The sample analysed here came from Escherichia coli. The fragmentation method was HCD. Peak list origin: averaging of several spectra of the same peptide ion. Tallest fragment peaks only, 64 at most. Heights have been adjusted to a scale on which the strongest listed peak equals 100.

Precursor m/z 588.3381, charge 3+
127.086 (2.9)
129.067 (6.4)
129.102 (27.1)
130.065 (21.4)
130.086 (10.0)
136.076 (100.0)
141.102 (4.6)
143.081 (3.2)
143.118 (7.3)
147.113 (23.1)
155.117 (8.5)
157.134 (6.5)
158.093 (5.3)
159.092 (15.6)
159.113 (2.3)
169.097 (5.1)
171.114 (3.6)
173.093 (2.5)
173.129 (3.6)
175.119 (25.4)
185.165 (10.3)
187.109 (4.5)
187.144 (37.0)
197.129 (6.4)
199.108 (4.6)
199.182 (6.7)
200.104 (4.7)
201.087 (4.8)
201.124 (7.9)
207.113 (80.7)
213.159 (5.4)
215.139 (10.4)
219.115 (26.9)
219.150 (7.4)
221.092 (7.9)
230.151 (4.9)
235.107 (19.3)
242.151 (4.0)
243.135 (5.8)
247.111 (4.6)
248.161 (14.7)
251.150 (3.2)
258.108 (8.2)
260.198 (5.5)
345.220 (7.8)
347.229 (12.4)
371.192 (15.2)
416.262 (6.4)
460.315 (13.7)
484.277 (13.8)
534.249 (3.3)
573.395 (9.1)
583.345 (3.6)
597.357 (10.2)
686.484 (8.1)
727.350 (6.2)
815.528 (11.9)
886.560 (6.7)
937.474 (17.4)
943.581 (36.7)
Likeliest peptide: RAAMRAYGAELILVTK (0.99)
From protein: Cysteine synthase B (cysM, P16703)
Location: 100-115
Protein's organism: Escherichia coli
Residues whose order the peaks leave open: R1-Y7
Explained peaks: 129.102 is y1-H2O, 130.086 is y1-NH3, 136.076 is imm. Y, 147.113 is y1, 230.151 is y2-H2O, 248.161 is y2, 258.108 is int(GAE), 347.229 is y3, 371.192 is int(GAEL), 460.315 is y4, 573.395 is y5, 686.484 is y6, 815.528 is y7, 886.560 is y8, 943.581 is y9